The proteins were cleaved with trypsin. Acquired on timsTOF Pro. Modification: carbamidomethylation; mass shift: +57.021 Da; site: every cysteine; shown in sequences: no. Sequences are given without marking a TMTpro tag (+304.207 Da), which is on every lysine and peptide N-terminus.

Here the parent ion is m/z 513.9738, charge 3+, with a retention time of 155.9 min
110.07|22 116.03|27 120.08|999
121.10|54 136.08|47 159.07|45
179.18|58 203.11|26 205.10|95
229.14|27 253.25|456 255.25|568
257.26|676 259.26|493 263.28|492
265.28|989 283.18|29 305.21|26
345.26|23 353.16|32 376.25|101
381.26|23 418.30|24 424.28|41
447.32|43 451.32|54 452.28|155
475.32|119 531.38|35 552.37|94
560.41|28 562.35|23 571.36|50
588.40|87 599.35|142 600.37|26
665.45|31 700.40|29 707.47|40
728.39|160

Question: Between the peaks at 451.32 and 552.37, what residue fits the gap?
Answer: Between the peaks lies a gap of 101.05, matching threonine (T), for which the residue mass is 101.05.

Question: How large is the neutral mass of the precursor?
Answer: M = (m/z − 1.00728) × 3 = 1538.900 Da.

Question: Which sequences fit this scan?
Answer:
1) FFEFLTK: secure, 99%

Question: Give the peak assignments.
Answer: y(1) 451.32 | y(2) 552.37 | y(3) 665.45 | b(1) 452.28 | b(2) 599.35 | b(3) 728.39 | a(2) 571.36 | a(3) 700.40 | immonium F 120.08 | cleaved tag 305.21

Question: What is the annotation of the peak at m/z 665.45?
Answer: What appears at m/z 665.45 is y(3), namely the last 3 residues (LTK), charge 1+.

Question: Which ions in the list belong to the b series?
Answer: b1, b2 and b3.